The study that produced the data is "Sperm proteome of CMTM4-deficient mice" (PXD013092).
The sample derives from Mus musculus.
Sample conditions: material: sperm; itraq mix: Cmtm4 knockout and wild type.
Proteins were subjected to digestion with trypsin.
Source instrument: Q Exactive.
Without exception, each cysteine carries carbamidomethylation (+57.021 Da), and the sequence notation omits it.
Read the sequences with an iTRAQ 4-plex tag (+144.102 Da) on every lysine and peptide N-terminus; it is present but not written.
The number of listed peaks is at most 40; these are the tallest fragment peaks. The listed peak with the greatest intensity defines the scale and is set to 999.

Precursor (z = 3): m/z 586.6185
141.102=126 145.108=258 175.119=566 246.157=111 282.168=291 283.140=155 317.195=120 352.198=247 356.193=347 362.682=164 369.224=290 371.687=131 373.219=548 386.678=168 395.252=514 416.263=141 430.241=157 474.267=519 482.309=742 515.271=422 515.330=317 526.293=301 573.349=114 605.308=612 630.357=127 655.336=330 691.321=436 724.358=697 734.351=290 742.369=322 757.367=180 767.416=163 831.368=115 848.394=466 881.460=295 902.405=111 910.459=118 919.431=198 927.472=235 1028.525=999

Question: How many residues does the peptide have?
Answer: It has 14 residues.

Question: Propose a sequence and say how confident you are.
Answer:
* HLMESPANEMTPTR (0.99)

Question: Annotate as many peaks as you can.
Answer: 175.119 -> y_1 +R, 373.219 -> y_3 +PT, 474.267 -> y_4 +T, 605.308 -> y_5 +M, 734.351 -> y_6 +E, 848.394 -> y_7 +N, 919.431 -> y_8 +A, 282.168 -> b_1 +H, 395.252 -> b_2 +L, 526.293 -> b_3 +M, 655.336 -> b_4 +E, 742.369 -> b_5 +S, 371.687 -> b_5(2+), 910.459 -> b_7 +PA, 356.193 -> y_3-NH3, 831.368 -> y_7-NH3, 902.405 -> y_8-NH3, 724.358 -> b_5-H2O, 362.682 -> b_5-H2O(2+), 283.140 -> int(PAN), 145.108 -> whole tag

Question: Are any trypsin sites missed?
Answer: Missed sites: 0.